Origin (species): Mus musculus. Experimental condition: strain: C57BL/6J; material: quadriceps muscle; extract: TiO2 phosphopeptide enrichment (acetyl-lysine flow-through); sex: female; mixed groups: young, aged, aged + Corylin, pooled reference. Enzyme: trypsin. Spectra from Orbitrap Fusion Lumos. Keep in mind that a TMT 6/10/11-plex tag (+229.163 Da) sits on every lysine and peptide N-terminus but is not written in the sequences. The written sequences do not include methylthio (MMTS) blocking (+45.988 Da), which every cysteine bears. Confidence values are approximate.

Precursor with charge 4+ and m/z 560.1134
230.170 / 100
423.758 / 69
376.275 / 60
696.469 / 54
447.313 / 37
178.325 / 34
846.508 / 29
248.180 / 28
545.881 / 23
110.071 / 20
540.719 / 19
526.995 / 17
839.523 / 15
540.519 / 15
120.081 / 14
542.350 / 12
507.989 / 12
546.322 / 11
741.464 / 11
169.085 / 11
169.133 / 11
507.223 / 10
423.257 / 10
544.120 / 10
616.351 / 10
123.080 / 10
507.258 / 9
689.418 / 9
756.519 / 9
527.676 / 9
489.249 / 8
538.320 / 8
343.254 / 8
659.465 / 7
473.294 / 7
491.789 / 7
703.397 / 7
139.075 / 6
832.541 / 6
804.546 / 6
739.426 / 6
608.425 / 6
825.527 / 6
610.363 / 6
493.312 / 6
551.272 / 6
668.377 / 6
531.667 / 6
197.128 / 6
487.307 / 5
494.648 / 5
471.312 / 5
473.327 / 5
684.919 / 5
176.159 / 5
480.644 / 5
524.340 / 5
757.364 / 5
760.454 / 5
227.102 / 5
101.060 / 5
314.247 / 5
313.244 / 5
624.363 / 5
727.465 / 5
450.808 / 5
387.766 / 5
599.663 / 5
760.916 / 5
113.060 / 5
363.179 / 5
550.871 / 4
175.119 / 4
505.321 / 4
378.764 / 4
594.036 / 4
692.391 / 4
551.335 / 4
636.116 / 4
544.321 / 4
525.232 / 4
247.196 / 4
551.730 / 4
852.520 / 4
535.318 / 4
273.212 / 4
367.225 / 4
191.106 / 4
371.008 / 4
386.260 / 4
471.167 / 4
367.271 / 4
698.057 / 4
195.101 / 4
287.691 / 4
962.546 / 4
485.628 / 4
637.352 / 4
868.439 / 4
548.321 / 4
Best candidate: GKSDPRVLGIPVIAK (prob. 0.99)
Elemental formula: C94[13C]12H184N23[15N]3O25
Theoretical neutral mass: 2236.4240 Da
Mass error: +0.2 ppm
Share of listed intensity explained: 41%
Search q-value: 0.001
Protein: Titin (Ttn, A2ASS6)
Protein's organism: Mus musculus
Measured neutral mass: 2236.424 Da
Order not fixed by the main ion series: G1-D4, P5-R6, V7-G9
Interpreted peaks:
intact tag	230.170
b6^3+	367.225
y1	376.275
y5^2+	378.764
b4^2+	423.758
y2	447.313
b10^3+	494.648
b11^3+	526.995
y4	659.465
b9^2+	684.919
y11^2+	696.469
b10^2+	741.464
y5	756.519
b12^2+	839.523
b4	846.508